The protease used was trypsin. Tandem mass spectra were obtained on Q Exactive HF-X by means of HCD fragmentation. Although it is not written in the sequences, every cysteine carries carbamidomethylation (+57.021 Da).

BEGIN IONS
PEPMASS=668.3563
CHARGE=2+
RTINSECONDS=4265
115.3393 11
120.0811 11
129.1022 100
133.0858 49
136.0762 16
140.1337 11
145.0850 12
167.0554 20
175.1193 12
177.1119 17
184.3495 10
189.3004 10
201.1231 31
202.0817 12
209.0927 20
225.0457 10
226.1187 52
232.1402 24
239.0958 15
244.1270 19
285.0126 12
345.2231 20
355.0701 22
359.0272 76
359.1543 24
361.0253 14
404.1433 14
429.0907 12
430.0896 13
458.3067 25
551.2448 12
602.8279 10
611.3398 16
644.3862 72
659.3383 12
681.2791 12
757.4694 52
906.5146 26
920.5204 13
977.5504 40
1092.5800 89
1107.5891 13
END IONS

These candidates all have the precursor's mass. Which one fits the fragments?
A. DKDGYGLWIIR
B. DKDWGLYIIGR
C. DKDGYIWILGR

Answer: C

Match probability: 0.99
Fragment assignments: 136.0762 = immonium Y, 175.1193 = y1+, 226.1187 = b2-H2O+, 232.1402 = y2+, 244.1270 = b2+, 345.2231 = y3+, 359.1543 = b3+, 458.3067 = y4+, 644.3862 = y5+, 757.4694 = y6+, 977.5504 = y8+, 1092.5800 = y9+